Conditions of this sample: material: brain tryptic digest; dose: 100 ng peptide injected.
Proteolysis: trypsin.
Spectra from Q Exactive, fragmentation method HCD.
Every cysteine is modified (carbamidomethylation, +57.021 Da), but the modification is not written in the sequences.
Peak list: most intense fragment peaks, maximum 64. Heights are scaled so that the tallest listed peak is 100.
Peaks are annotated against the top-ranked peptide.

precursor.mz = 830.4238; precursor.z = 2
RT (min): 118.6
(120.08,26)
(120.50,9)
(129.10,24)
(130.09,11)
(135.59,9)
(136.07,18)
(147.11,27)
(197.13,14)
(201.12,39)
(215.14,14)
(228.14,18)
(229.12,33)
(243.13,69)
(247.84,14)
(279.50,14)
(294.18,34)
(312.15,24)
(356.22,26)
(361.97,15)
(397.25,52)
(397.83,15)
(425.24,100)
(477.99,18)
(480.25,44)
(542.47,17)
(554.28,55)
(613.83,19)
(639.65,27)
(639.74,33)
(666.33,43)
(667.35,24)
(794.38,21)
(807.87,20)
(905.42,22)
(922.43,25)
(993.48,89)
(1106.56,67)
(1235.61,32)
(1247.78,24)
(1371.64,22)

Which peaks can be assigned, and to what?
[(147.11, "y1"), (294.18, "y2"), (480.25, "y4"), (666.33, "y5"), (794.38, "y6"), (922.43, "y7"), (993.48, "y8"), (1106.56, "y9"), (1235.61, "y10"), (312.15, "b3"), (425.24, "b4"), (554.28, "b5"), (129.10, "y1-H2O"), (130.09, "y1-NH3"), (905.42, "y7-NH3"), (397.25, "a4"), (201.12, "SI internal"), (215.14, "LE-CO internal"), (243.13, "LE internal"), (356.22, "ILE internal"), (120.08, "Imm-F")]

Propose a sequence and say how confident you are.
(pyro)-QSILELAQQWGEFK (confidence 0.99)